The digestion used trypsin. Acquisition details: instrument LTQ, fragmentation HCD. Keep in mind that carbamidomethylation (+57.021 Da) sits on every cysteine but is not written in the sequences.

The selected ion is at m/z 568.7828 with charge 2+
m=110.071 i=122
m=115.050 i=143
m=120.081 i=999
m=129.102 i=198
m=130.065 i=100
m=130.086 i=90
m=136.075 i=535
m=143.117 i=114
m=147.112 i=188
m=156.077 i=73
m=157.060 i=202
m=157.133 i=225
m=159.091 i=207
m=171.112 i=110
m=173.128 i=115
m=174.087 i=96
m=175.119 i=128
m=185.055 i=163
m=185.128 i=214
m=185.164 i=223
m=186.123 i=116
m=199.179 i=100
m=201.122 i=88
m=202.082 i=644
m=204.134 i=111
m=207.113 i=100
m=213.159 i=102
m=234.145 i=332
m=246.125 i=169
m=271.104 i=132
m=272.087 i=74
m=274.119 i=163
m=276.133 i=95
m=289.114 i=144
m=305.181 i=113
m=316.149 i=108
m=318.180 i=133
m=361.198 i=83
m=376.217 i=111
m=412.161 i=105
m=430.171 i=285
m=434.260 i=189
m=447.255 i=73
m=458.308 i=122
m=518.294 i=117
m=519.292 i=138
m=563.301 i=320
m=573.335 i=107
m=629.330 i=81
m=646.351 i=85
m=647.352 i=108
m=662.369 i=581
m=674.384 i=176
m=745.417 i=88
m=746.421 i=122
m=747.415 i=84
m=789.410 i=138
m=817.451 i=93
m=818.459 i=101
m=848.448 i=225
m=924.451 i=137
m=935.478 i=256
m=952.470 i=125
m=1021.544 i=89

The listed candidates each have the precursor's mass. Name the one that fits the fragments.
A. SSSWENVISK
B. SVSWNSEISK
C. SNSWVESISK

Final answer: C, SNSWVESISK.

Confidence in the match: very high
What each peak is:
ion	m/z
y1-H2O	129.102
y1-NH3	130.086
y1	147.112
imm. W	159.091
a2	174.087
b2-NH3	185.055
b2	202.082
y2	234.145
b3-H2O	271.104
b3-NH3	272.087
b3	289.114
int(VES)	316.149
y4	434.260
y5	563.301
y6	662.369
y7	848.448
y8	935.478